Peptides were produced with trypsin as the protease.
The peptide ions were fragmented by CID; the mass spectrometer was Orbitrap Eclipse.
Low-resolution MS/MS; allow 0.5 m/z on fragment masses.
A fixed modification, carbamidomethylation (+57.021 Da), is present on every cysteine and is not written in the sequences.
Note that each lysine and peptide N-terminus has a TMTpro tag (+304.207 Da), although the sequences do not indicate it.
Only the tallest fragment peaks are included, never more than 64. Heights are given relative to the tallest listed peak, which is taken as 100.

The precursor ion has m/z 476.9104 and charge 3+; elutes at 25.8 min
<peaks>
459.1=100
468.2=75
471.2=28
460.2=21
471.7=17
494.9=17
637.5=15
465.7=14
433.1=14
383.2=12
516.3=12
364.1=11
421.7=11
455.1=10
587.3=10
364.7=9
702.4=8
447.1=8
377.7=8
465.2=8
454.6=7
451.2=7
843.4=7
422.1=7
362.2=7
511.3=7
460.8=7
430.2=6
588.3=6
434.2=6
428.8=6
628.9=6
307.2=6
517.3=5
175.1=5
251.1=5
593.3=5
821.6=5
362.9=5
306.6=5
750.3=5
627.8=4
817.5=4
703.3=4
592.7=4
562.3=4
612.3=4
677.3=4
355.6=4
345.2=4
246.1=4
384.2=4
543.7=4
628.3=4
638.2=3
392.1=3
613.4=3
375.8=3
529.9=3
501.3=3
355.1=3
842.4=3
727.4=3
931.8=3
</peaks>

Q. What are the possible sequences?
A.
  GPGADDTQHAR (high, 99%)

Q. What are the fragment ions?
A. [(175.1, "y(1)"), (246.1, "y(2)"), (306.6, "y(5)^2+"), (362.2, "b(1)"), (364.1, "y(6)^2+"), (383.2, "y(3)"), (384.2, "y(3) 13C"), (421.7, "y(7)^2+"), (459.1, "b(2)"), (460.2, "b(2) 13C"), (471.2, "p-18^3+"), (511.3, "y(4)"), (516.3, "b(3)"), (517.3, "b(3) 13C"), (587.3, "b(4)"), (612.3, "y(5)"), (627.8, "b(10)^2+"), (702.4, "b(5)"), (703.3, "b(5) 13C"), (727.4, "y(6)"), (817.5, "b(6)"), (842.4, "y(7)")]

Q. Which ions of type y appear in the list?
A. y1, y2, y3, y4, y5, y6 and y7.

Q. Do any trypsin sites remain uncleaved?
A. No missed cleavages.